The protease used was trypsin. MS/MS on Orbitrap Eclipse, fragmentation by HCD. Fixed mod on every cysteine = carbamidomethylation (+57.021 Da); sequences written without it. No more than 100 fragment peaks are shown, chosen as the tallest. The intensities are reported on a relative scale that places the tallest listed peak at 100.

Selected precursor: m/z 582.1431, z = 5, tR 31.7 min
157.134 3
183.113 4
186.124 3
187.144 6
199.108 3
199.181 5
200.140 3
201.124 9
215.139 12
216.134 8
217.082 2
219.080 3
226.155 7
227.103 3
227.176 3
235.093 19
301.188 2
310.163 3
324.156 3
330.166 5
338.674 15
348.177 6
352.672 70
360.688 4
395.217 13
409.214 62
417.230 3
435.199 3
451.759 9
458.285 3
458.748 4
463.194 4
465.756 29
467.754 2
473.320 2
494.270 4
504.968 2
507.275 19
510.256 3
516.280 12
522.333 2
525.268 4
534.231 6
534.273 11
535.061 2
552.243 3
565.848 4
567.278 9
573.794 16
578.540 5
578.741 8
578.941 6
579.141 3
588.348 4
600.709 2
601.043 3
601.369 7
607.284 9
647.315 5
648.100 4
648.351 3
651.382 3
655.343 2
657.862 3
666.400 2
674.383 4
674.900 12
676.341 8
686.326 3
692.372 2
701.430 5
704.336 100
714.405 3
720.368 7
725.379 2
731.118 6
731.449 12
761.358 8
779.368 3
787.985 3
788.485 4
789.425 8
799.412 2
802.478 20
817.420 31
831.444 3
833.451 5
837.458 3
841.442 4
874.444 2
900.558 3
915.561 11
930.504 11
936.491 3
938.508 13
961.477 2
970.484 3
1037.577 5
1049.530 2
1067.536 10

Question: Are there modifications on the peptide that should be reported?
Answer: No, none.

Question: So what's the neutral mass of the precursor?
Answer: 2905.679 Da, from (m/z − 1.00728) × 5.

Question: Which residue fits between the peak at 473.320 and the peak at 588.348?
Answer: The gap comes to 115.028. The residue that fits is aspartate (D), residue mass 115.027.

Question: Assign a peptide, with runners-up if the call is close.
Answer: EVDHAINLSKPKIIFASKITIDRVAK (near certain)

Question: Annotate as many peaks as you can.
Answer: 802.478: y7, 731.449: y13^2, 674.900: y12^2, 915.561: y8, 201.124: a2, 578.741: precursor-NH3^5, 761.358: b7-H2O, 601.369: y11^2, 534.231: b5-H2O, 578.941: precursor-NH3^5 iso1, 647.315: b6-H2O, 578.540: precursor-H2O^5, 701.430: y6, 588.348: y5, 463.194: b4-H2O, 565.848: y10^2, 788.485: y14^2 iso1, 552.243: b5, 657.862: b12-H2O^2, 200.140: y2-H2O, 779.368: b7, 601.043: y16^3 iso1, 787.985: y14^2, 900.558: y16^2, 579.141: precursor-NH3^5 iso2, 458.285: y8^2, 714.405: b13-H2O^2, 473.320: y4, 522.333: y9^2, 600.709: y16^3, 961.477: b9-H2O, 874.444: b8-H2O

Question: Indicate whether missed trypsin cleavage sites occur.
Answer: Missed cleavages: 3; C-terminal to K12, K18 and R23.

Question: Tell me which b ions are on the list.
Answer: b5 and b7.

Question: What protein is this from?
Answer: Luciferin 4-monooxygenase (Dmel\CG6178, Q9VCC6), residues 115 to 140.

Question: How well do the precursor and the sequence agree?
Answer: The calculated m/z comes out at 582.1423, for an error of +1.3 ppm.